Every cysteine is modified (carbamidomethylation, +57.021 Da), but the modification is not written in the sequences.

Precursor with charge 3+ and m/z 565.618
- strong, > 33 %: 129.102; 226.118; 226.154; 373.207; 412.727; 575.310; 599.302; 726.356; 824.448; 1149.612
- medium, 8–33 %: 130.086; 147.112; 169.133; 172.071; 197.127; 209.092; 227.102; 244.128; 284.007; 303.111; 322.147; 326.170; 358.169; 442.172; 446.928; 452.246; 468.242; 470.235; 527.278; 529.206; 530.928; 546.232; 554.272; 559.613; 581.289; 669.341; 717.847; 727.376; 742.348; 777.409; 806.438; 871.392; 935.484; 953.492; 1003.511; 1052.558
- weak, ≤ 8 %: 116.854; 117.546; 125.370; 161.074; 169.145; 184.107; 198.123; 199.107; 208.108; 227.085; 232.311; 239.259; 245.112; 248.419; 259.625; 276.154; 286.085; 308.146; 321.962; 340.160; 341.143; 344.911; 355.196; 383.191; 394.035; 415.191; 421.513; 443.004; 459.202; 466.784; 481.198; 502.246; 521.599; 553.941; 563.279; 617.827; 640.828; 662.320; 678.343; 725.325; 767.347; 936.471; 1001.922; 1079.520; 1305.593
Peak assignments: 147.112: y1, 276.154: y2, 373.207: y3, 502.246: y4, 599.302: y5, 824.448: y7, 412.727: y7(2+), 953.492: y8, 1052.558: y9, 1149.612: y10, 575.310: y10(2+), 640.828: y11(2+), 669.341: y12(2+), 726.356: y13(2+), 527.278: y14(3+), 244.128: b2, 358.169: b3, 415.191: b4, 546.232: b5, 322.147: b6(2+), 742.348: b7, 871.392: b8, 129.102: y1-H2O, 130.086: y1-NH3, 355.196: y3-H2O, 581.289: y5-H2O, 806.438: y7-H2O, 935.484: y8-H2O, 936.471: y8-NH3, 468.242: y8-H2O(2+), 717.847: y13-NH3(2+), 226.118: b2-H2O, 227.102: b2-NH3, 340.160: b3-H2O, 341.143: b3-NH3, 529.206: b5-NH3, 725.325: b7-NH3, 1079.520: b10-NH3, 1305.593: b12-NH3, 559.613: p-H2O(3+), 169.133: int(PV-CO), 172.071: int(NG), 197.127: int(PV), 226.154: int(PK), 303.111: int(NGM), 326.170: int(PVE), 452.246: int(EPKP), 678.343: int(PKPEPE)
Peptide: DKNGMPVEPKPEPEK, 99%
Calculated mass: 1693.8345 Da; Intensity explained: 83%; Cleavages seen: 13 of 14; Protein match: Nuclear receptor coactivator 4 (NCOA4, Q13772); Taxon: Homo sapiens; Neutral mass: 1693.832 Da

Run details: The biological material was derived from Homo sapiens. Protease for the digest: trypsin. Peptides were fragmented with HCD.